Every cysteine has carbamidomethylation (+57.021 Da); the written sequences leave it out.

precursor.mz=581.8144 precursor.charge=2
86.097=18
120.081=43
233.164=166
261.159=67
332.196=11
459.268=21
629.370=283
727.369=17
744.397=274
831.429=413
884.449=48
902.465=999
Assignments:
y(4)	459.268
y(6) +GL	629.370
y(7) +N(deam)	744.397
y(8) +S	831.429
y(9) +A	902.465
b(2) +FI	261.159
b(3) +A	332.196
y(7)-NH3	727.369
y(9)-H2O	884.449
a(2)	233.164
imm(L/I)	86.097
imm(F)	120.081
Suggested sequence: FIASN(deam)GLNAVR
Probability: 99%
Alternatives: none
Modifications: deamidation on N5; Calculated monoisotopic mass: 1161.6142 Da; Explained intensity: 100%; Bonds covered: 5 of 10; Precursor neutral mass: 1161.614 Da; Residues the ladder does not order: F1-I2, G6-L7, N8-R11

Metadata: Enzyme: trypsin. Measured on Q Exactive.